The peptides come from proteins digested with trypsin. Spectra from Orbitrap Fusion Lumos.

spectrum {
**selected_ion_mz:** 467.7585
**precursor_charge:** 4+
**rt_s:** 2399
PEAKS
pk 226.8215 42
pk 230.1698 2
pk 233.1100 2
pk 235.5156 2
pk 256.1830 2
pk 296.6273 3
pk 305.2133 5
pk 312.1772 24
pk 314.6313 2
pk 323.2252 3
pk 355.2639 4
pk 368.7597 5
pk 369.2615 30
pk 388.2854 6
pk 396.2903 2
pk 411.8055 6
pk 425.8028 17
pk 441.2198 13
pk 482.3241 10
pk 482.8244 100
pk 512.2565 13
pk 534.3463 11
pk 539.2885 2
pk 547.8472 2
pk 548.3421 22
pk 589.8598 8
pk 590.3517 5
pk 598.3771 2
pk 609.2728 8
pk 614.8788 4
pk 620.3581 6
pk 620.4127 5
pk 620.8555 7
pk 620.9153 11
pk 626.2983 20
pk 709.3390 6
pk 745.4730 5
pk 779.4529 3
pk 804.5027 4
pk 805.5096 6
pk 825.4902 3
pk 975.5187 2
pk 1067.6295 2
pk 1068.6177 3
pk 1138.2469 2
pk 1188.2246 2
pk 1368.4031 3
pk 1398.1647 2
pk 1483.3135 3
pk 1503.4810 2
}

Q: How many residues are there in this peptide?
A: It contains 10 residues.

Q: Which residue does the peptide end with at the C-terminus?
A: That is arginine (R).

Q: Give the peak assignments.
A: {"312.1772": "y2 +HR", "441.2198": "y3 +E", "512.2565": "y4 +A", "626.2983": "y5 +N", "369.2615": "b1^2 +[+304.2071]-K[+304.2071]", "425.8028": "b2^2 +L", "482.8244": "b3^2 +N", "548.3421": "b4^2 +M", "609.2728": "y5-17", "709.3390": "y6-64", "305.2133": "intact tag"}

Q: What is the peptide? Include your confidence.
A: [+304.2071]-K[+304.2071]LNMM[+15.9949]NAEHR
Conf.: highly likely
Lower-ranked matches: [+304.2071]-K[+304.2071]LNM[+15.9949]MNAEHR (less likely)
These differ only in where the modification sits.

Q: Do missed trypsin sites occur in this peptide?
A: 1 missed: after K1.

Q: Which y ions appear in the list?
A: y2, y3, y4 and y5.